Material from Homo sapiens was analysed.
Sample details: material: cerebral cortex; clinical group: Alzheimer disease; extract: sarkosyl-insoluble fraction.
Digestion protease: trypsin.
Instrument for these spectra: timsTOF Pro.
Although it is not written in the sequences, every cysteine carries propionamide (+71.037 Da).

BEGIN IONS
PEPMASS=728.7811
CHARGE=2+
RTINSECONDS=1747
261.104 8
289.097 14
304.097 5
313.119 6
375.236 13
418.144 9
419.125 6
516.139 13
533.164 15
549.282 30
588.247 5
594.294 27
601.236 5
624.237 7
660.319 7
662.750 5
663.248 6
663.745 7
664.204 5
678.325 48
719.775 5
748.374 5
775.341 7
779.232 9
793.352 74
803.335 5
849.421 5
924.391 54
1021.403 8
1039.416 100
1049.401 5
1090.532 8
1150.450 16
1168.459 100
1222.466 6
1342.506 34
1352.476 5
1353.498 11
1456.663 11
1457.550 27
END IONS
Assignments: {"375.236": "y3", "549.282": "y4", "678.325": "y5", "793.352": "y6", "924.391": "y7", "1039.416": "y8", "1168.459": "y9", "1342.506": "y10", "289.097": "b2", "418.144": "b3", "533.164": "b4", "664.204": "b5", "779.232": "b6", "660.319": "y5-H2O", "775.341": "y6-H2O", "1021.403": "y8-H2O", "1150.450": "y9-H2O", "662.750": "y10-H2O^2", "663.248": "y10-NH3^2", "516.139": "b4-NH3", "261.104": "a2", "719.775": "precursor-H2O^2", "304.097": "CE internal", "419.125": "CED internal", "663.745": "y10-NH3^2 M+1"}
Proposed sequence: NCEDMDECSIR [99%]
Intensity explained: 81%
Cleavages seen: 8 of 10
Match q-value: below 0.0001
Organism: Homo sapiens
Stretches of unproven order: S9-R11